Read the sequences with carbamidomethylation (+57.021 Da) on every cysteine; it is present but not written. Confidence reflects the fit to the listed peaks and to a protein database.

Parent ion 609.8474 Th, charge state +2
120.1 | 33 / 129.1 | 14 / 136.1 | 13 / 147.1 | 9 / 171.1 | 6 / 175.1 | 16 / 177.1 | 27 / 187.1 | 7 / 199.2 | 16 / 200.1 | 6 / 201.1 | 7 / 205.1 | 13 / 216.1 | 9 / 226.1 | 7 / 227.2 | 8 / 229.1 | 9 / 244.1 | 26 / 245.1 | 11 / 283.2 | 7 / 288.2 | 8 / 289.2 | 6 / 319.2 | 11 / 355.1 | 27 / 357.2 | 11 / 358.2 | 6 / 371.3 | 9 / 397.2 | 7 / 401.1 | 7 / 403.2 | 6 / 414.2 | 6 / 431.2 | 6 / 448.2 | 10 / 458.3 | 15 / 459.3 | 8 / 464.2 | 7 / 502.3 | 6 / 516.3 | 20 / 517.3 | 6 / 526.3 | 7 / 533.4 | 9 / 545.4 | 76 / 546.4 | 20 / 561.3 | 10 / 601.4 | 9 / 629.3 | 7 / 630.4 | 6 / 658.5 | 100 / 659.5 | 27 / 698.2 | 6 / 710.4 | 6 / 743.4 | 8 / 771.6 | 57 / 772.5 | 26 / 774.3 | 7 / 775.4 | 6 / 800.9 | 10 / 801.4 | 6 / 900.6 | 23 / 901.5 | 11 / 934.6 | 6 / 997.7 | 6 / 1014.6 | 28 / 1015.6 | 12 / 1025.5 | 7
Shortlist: {"GFNELLSGLLR": "99%"}
Calculated mass: 1217.6768 Da | Error: +2.8 ppm | Intensity explained: 60% | Taxon: Nitrosopumilus maritimus | Observed mass: 1217.680 Da
Explained peaks: y1 = 175.1; y2 = 288.2; y4 = 458.3; y5 = 545.4; y6 = 658.5; y7 = 771.6; y8 = 900.6; y9 = 1014.6; b2 = 205.1; b3 = 319.2; b4 = 448.2; b5 = 561.3; y9-NH3 = 997.7; b2-H2O = 187.1; b4-NH3 = 431.2; b7-H2O = 743.4; b8-NH3 = 801.4; a2 = 177.1; immonium F = 120.1; y5 M+1 = 546.4; y6 M+1 = 659.5; y7 M+1 = 772.5; y8 M+1 = 901.5; y9 M+1 = 1015.6

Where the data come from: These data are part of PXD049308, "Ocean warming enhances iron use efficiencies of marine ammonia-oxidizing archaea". Sample organism: Nitrosopumilus maritimus SCM1. Experimental condition: strain: SCM1; material: whole cells; medium: trace metal clean medium with 1 mM ammonia. Digestion was done with trypsin. The data come from Orbitrap Fusion. Fragments were measured at unit resolution, so match them within 0.5 m/z.